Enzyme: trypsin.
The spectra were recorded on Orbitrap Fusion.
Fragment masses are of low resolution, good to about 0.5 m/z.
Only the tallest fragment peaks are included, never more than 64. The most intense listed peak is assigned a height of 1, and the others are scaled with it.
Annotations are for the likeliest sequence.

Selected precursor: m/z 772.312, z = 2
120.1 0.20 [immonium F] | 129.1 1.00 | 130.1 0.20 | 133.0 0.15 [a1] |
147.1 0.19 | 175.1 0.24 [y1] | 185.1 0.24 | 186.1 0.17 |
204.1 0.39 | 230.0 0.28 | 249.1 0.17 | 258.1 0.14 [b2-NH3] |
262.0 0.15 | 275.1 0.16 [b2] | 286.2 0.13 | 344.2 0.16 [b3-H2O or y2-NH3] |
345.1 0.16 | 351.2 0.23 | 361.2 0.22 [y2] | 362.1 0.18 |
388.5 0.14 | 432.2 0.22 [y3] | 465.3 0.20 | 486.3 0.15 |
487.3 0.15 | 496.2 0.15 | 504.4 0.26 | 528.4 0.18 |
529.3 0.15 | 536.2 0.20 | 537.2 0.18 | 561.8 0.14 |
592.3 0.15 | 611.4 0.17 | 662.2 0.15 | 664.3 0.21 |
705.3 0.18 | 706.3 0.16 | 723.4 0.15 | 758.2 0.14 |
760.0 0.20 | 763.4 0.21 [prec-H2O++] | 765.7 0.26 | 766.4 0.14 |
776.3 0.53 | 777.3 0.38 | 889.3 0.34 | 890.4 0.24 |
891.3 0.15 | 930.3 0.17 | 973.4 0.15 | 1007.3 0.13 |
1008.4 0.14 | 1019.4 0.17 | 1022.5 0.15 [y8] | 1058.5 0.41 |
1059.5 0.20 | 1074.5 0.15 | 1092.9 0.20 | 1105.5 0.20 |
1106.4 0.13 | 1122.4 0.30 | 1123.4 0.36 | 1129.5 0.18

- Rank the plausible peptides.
  C(cam)NSC(cam)NNTNFAWR (confidence 0.99)